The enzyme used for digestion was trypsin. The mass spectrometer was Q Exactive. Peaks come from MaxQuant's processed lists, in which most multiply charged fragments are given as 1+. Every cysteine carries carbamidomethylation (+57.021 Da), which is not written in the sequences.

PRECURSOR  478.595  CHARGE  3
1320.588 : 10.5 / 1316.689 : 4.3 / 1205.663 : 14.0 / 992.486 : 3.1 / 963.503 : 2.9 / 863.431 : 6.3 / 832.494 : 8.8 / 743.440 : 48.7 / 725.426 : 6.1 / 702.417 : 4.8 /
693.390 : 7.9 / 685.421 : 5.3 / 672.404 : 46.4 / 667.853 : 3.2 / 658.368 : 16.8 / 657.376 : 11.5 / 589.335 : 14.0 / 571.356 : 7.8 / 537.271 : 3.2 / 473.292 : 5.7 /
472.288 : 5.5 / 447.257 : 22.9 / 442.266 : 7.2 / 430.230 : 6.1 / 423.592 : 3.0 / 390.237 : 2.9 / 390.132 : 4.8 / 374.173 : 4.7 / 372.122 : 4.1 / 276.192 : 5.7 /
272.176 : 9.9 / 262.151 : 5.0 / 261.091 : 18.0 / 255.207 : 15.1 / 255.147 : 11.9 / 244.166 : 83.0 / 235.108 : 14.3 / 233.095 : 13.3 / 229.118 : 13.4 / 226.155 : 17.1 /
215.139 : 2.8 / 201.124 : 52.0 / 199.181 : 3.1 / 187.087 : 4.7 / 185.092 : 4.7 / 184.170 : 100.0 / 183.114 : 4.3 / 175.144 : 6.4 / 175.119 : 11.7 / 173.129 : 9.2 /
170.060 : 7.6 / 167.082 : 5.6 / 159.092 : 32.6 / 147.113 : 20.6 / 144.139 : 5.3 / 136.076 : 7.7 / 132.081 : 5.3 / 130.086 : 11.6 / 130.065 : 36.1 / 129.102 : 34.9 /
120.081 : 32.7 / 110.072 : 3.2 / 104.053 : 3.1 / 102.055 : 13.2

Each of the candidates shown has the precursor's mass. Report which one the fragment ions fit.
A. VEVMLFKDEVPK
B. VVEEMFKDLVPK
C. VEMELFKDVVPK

VEMELFKDVVPK, choice C. Totals of matched b and y ions: 5 for A, 5 for B and 9 for C.

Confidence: firm, 99%
Fragment assignments:
m/z 244.17: y2
m/z 201.12: a2
m/z 129.10: y1-H2O
m/z 120.08: imm F
m/z 147.11: y1
m/z 226.16: y2-H2O
m/z 1205.66: y10
m/z 229.12: b2
m/z 102.06: imm E
m/z 130.09: y1-NH3
m/z 832.49: y7
m/z 442.27: KDVV internal
m/z 430.23: b7-H2O 2+
m/z 473.29: y8 2+
m/z 685.42: y6
m/z 390.13: EME internal
m/z 374.17: MEL internal
m/z 1316.69: y11-H2O
m/z 372.12: EME-H2O internal
m/z 537.27: b9-H2O 2+
m/z 667.85: y11 2+
m/z 992.49: b8
m/z 104.05: imm M